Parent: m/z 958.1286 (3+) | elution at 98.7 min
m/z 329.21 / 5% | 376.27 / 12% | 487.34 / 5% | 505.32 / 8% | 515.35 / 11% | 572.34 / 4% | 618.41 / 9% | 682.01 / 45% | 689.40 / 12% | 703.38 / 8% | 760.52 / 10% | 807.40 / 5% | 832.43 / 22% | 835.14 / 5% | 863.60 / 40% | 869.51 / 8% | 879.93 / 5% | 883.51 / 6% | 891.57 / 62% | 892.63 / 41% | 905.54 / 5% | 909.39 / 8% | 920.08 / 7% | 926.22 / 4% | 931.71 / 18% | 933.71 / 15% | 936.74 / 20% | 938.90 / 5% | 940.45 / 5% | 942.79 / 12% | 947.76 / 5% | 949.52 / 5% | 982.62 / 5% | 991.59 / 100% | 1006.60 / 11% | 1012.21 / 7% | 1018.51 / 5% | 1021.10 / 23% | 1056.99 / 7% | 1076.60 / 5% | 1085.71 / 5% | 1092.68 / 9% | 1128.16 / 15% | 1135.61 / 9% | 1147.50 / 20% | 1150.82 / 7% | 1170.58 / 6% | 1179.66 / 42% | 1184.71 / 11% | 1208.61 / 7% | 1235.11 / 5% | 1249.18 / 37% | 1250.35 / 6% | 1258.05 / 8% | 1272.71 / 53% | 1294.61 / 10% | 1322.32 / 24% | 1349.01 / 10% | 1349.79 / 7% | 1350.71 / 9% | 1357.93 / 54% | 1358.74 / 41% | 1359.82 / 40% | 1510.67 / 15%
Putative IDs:
- (tmt)-VGEGMEEGEFSEAREDMAALEK(tmt), firm, 99%
Formula: C115[13C]8H196N28[15N]2O44S2
Mass error: -1.1 ppm
Intensity explained: 66%
Cleavages seen: 17 of 21
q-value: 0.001
Peptide ends: one end was not made by the enzyme
Order taken from the database: G2-E3, E7-G8, S11-E12, A13-R14
Peak identities: b1 329.21; y1 376.27; y2 505.32; b3 515.35; b4 572.34; y3 618.41; y10^2 682.01; y4 689.40; b5 703.38; y5 760.52; b6 832.43; y13^2 863.60; b14^2 869.51; y6 891.57; y6 isotope 892.63; b16-H2O^2 982.62; b16^2 991.59; y7 1006.60; b8 1018.51; y16^2 1021.10; b17^2 1056.99; y17-H2O^2 1076.60; y17^2 1085.71; b18^2 1092.68; b19^2 1128.16; y8 1135.61; b9 1147.50; y19-H2O^2 1170.58; y19^2 1179.66; b20^2 1184.71; y20-H2O^2 1235.11; b21^2 1249.18; y21^2 1272.71; b10 1294.61; b12 1510.67

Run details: Species: Homo sapiens. Experimental condition: fraction: 5. Proteins were proteolysed with trypsin. The mass spectrometer used was Orbitrap Fusion Lumos, with CID as the fragmentation method. Fragment masses are of low resolution, good to about 0.5 m/z.